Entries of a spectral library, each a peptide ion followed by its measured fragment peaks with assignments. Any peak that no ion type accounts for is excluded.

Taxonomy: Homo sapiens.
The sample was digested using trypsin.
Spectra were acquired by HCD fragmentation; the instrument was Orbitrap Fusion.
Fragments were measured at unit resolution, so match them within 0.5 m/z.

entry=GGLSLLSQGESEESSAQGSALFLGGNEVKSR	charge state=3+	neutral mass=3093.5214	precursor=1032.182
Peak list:
1809.0;2% <y18+i>
1808.0;2% <y18>
1720.9;2% <y17>
1634.9;1% <y16+i>
1633.9;3% <y16>
1563.9;3% <y15+i>
1562.9;5% <y15>
1545.8;2% <y15-17>
1460.6;4% <b30^2>
1435.9;8% <y14+i>
1434.9;19% <y14>
1334.1;18% <y26^2>
1325.5;9% <y26-18^2>
1278.0;100% <y25^2>
1170.4;59% <y23^2>
1107.7;15% <y10+i>
1106.7;28% <y10>
1077.3;32% <y21^2>
1026.6;35% <p-18^3>
969.2;25% <y19^2>
959.7;25% <y9>
859.6;12% <b18^2>
847.6;20% <y8+i>
846.5;39% <y8>
756.5;10% <b8>
731.5;10% <b15^2>
600.4;13% <y5-18 or a7>
554.0;10% <y10^2>
541.4;14% <b6>
523.3;12% <b6-18>
428.3;19% <b5>
410.3;25% <b5-18>
390.3;9% <y3>
315.3;15% <b4>
297.2;20% <b4-18>
262.2;7% <y2>
228.2;9% <b3>
175.1;6% <y1>
Probability: 99%

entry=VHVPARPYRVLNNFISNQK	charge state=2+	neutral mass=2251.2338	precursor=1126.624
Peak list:
1901.1;14% <y16-17+i>
1900.1;17% <y16-17>
1594.0;18% <y13+i>
1592.9;30% <y13>
1403.0;9% <b12>
1053.7;58% <b18^2>
959.2;67% <y16^2>
889.3;31% <b15^2>
875.0;22% <y14^2>
661.5;10% <b6+i>
660.6;32% <b6>
389.4;14% <y3>
336.4;100% <b3>
275.4;15% <y2>
237.4;93% <b2>
147.3;9% <y1>
129.3;35% <y1-18>
Probability: 99%

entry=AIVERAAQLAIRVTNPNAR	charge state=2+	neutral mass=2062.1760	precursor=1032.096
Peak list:
945.3;100% <b18^2>
826.3;97% <y15^2>
771.5;13% <y7>
748.3;27% <y14^2>
672.4;16% <y6>
569.4;13% <b5>
554.4;18% <y5-17>
457.3;31% <y4>
Probability: 99%

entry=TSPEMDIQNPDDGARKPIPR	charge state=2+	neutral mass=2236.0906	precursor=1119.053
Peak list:
1757.0;1% <b16+i>
1756.0;1% <b16>
1446.9;2% <y13-17>
1344.7;6% <b12+i>
1343.6;15% <b12>
1326.6;2% <b12-17>
1319.8;2% <y12-17+i>
1318.8;3% <y12-17>
1229.6;2% <b11+i>
1228.6;8% <b11>
1221.8;4% <y11>
1205.7;2% <y11-17+i>
1204.7;8% <y11-17>
1110.1;36% <p-18^2>
1025.4;19% <y18^2>
1016.6;16% <b9>
1009.7;25% <y9>
999.6;5% <b9-17>
998.6;3% <b9-18>
992.8;6% <y9-17>
991.8;6% <y9-18>
912.3;18% <y16^2>
902.6;7% <b8>
895.8;19% <y8+i>
894.7;71% <y8>
877.7;5% <y8-17>
846.6;5% <y15^2>
789.3;100% <y14^2>
774.5;6% <b7>
756.5;5% <b7-18>
732.7;5% <y13^2>
668.6;4% <y12^2>
661.4;4% <b6>
643.4;3% <b6-18>
610.5;8% <y5>
546.4;2% <b5>
483.5;1% <y4+i>
482.5;10% <y4>
415.3;2% <b4>
272.3;8% <y2>
255.2;2% <y2-17>
175.2;4% <y1>
Probability: 99%

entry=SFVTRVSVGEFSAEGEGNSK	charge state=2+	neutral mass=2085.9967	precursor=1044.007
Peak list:
1740.8;5% <b17+i>
1739.9;8% <b17>
1683.9;19% <b16+i>
1682.9;23% <b16>
1654.9;10% <a16>
1553.8;10% <b15>
1496.8;64% <y15 or b14>
1468.8;21% <a14>
1368.8;25% <b13+i>
1367.8;33% <b13>
1339.8;22% <a13>
1297.9;23% <b12+i>
1296.8;35% <b12>
1211.7;47% <y12>
1209.7;30% <b11>
927.0;42% <y18^2>
879.5;27% <y9+i>
878.4;42% <y9>
791.4;37% <y8>
777.5;31% <b7>
721.5;23% <y7+i>
720.4;38% <y7>
690.4;23% <b6>
591.4;100% <y6 or b5>
406.2;23% <y4+i>
405.3;82% <y4>
388.3;15% <y4-17>
387.3;11% <y4-18>
348.3;24% <y3>
235.2;25% <b2>
234.2;39% <y2>
216.2;14% <y2-18>
147.2;21% <y1>
129.1;49% <y1-18>
Probability: 99%